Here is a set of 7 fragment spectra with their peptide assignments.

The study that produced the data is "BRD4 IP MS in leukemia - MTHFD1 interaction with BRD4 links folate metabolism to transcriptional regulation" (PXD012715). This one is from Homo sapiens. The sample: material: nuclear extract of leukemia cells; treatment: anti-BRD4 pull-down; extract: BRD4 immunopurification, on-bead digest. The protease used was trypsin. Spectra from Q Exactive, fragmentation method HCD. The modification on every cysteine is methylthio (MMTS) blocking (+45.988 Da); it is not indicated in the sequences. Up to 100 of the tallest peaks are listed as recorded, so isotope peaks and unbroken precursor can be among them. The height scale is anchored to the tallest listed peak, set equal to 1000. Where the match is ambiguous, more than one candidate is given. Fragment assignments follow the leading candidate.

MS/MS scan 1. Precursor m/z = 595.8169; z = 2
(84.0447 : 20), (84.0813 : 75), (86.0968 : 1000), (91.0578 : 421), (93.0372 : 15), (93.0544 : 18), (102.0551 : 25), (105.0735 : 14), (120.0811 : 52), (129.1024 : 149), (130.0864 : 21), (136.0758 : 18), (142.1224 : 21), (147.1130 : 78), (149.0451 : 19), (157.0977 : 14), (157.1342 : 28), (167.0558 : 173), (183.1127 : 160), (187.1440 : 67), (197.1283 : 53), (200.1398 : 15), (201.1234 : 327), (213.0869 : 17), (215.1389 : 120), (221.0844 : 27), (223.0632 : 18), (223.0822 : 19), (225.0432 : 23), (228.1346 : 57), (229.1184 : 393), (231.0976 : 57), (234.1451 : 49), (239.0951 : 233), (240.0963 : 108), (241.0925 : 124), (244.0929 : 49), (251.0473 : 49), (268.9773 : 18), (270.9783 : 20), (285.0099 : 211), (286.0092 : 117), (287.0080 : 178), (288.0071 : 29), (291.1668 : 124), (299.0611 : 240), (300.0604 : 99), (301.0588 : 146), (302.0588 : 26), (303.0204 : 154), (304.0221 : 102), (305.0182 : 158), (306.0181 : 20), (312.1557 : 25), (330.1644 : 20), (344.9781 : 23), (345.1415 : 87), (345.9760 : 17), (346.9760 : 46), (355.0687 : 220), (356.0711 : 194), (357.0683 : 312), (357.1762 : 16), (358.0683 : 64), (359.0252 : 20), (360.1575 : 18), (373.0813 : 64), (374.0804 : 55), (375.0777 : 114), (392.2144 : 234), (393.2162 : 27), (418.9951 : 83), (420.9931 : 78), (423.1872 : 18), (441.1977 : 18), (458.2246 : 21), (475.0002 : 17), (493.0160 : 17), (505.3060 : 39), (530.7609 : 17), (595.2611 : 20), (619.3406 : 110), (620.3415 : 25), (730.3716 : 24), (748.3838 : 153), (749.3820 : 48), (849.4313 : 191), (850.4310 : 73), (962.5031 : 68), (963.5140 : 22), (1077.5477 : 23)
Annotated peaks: [(147.1130, "y1"), (234.1451, "y2"), (291.1668, "y3"), (392.2144, "y4"), (619.3406, "y6"), (748.3838, "y7"), (849.4313, "y8"), (1077.5477, "y10"), (229.1184, "b2"), (129.1024, "y1-H2O"), (130.0864, "y1-NH3"), (730.3716, "y7-H2O"), (530.7609, "y10-NH3++"), (201.1234, "a2"), (312.1557, "internal DLT-H2O"), (330.1644, "internal DLT"), (345.1415, "internal TEN"), (357.1762, "internal ENL"), (458.2246, "internal LTEN"), (84.0447, "immonium E-H2O"), (84.0813, "immonium K-NH3"), (86.0968, "immonium L/I"), (102.0551, "immonium E"), (393.2162, "y4 13C"), (620.3415, "y6 13C"), (749.3820, "y7 13C"), (850.4310, "y8 13C")]
Match: LDLTENLTGSK, probability 0.99

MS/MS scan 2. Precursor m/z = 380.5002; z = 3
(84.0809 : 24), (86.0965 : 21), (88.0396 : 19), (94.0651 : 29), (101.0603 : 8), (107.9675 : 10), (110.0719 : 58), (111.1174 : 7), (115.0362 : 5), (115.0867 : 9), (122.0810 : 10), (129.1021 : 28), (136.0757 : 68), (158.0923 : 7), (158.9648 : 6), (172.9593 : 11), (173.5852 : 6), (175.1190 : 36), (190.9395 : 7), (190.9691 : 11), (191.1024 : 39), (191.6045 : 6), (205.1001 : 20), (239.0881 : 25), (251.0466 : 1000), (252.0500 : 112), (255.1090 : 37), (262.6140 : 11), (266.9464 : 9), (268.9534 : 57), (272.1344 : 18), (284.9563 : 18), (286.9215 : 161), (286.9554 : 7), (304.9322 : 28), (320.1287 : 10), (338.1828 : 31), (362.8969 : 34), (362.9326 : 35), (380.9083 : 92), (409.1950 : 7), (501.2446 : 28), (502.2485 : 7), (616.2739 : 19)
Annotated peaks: [(175.1190, "y1"), (338.1828, "y2"), (501.2446, "y3"), (616.2739, "y4"), (272.1344, "b2"), (409.1950, "b3"), (205.1001, "b3++"), (262.6140, "b4++"), (320.1287, "b5++"), (158.0923, "y1-NH3"), (255.1090, "b2-NH3"), (88.0396, "a1"), (110.0719, "immonium H"), (136.0757, "immonium Y"), (502.2485, "y3 13C")]
Match: DRHDDYYR, probability 0.99

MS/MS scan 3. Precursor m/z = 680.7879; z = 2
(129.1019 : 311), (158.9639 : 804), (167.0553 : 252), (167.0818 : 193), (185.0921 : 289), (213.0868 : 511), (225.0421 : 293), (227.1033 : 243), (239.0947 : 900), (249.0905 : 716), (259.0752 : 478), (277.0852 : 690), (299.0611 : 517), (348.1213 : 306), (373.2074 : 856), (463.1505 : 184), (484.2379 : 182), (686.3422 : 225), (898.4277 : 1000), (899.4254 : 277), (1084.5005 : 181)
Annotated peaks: [(373.2074, "y3"), (686.3422, "y6"), (898.4277, "y8"), (1084.5005, "y10"), (277.0852, "b2"), (348.1213, "b3"), (463.1505, "b4"), (129.1019, "y1-H2O"), (484.2379, "y4-NH3"), (213.0868, "b2-CH4SO"), (259.0752, "b2-H2O"), (249.0905, "a2"), (227.1033, "internal PE"), (899.4254, "y8 13C")]
Match: M(ox)EADPDGQQPEK, probability 0.90

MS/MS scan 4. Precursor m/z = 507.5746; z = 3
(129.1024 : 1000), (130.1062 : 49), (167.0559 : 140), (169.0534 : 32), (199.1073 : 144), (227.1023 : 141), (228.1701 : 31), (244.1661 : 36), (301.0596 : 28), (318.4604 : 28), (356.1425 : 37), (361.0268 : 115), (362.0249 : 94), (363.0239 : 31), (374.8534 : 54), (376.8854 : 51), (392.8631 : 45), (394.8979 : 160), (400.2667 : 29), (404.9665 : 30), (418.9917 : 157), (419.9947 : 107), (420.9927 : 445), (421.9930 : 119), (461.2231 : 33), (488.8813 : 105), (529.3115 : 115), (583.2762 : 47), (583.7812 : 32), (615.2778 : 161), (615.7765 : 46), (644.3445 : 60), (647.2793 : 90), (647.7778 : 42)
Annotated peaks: [(244.1661, "y2"), (400.2667, "y3"), (529.3115, "y4"), (644.3445, "y5"), (647.2793, "y10++"), (228.1701, "b2"), (129.1024, "y1-H2O"), (615.2778, "y10-CH4SO++"), (130.1062, "y1-H2O 13C"), (615.7765, "y10-CH4SO++ 13C"), (647.7778, "y10++ 13C")]
Match: VKPEEM(ox)M(ox)DERPK, probability 0.90

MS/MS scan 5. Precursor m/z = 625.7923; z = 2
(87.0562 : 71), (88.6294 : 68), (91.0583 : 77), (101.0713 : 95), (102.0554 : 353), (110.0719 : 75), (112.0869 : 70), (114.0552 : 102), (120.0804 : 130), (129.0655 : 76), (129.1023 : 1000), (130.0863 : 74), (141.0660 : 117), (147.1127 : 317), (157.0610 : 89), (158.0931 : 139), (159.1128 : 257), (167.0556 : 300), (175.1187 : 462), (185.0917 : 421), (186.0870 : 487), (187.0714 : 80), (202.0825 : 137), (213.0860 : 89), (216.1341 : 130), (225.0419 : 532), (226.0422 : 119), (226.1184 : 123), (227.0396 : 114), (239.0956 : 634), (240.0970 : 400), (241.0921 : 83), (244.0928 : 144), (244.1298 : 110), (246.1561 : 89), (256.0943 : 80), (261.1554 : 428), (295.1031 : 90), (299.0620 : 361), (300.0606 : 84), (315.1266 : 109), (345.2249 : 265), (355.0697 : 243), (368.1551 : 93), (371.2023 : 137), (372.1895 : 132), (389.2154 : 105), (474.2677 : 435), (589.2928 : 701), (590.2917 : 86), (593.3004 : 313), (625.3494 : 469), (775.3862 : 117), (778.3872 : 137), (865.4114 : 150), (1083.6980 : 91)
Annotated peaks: [(147.1127, "y1"), (261.1554, "y2"), (389.2154, "y3"), (593.3004, "y5"), (778.3872, "y7"), (865.4114, "y8"), (114.0552, "b1"), (185.0917, "b2"), (129.1023, "y1-H2O"), (130.0863, "y1-NH3"), (244.1298, "y2-NH3"), (371.2023, "y3-H2O"), (372.1895, "y3-NH3"), (368.1551, "b4-H2O"), (87.0562, "immonium N"), (101.0713, "immonium Q"), (120.0804, "immonium F")]
Match: (ac)-AANSSGQGFQNK, probability 0.99

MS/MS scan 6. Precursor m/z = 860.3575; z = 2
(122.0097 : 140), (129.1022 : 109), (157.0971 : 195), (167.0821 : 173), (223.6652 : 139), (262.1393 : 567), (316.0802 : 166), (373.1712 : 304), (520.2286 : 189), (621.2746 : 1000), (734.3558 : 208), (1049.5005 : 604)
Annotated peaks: [(262.1393, "y2"), (520.2286, "y4"), (621.2746, "y5"), (734.3558, "y6"), (1049.5005, "y9"), (129.1022, "y1-H2O"), (373.1712, "y3-H2O")]
Match: (pyro)-QPCPSESDIITEEDK, probability 0.90

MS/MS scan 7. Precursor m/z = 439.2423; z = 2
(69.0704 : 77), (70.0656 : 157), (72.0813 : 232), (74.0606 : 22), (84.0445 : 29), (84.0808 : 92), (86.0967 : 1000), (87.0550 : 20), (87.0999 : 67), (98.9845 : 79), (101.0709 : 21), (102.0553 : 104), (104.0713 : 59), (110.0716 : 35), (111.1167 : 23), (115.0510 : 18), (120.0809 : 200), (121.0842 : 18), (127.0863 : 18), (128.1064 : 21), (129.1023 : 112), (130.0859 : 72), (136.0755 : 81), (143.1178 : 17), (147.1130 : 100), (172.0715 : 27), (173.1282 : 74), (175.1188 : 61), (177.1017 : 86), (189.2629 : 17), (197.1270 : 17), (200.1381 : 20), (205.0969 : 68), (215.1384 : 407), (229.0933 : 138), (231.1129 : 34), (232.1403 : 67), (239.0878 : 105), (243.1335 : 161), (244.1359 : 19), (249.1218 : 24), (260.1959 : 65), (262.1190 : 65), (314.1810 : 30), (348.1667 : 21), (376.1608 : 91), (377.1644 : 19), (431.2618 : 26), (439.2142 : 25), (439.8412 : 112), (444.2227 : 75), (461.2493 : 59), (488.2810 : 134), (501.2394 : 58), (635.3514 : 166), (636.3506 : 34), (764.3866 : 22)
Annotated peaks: [(147.1130, "y1"), (260.1959, "y2"), (431.2618, "y4"), (488.2810, "y5"), (635.3514, "y6"), (764.3866, "y7"), (243.1335, "b2"), (129.1023, "y1-H2O"), (130.0859, "y1-NH3"), (215.1384, "a2"), (115.0510, "internal GG"), (172.0715, "internal GN"), (177.1017, "internal FG-CO"), (205.0969, "internal FG"), (229.0933, "internal GGN"), (262.1190, "internal FGG"), (376.1608, "internal FGGN"), (84.0445, "immonium E-H2O"), (84.0808, "immonium K-NH3"), (86.0967, "immonium L/I"), (87.0550, "immonium N"), (102.0553, "immonium E"), (120.0809, "immonium F"), (87.0999, "immonium L/I 13C"), (121.0842, "immonium F 13C"), (244.1359, "b2 13C"), (377.1644, "internal FGGN 13C"), (636.3506, "y6 13C")]
Match: IEFGGNIK, probability 0.99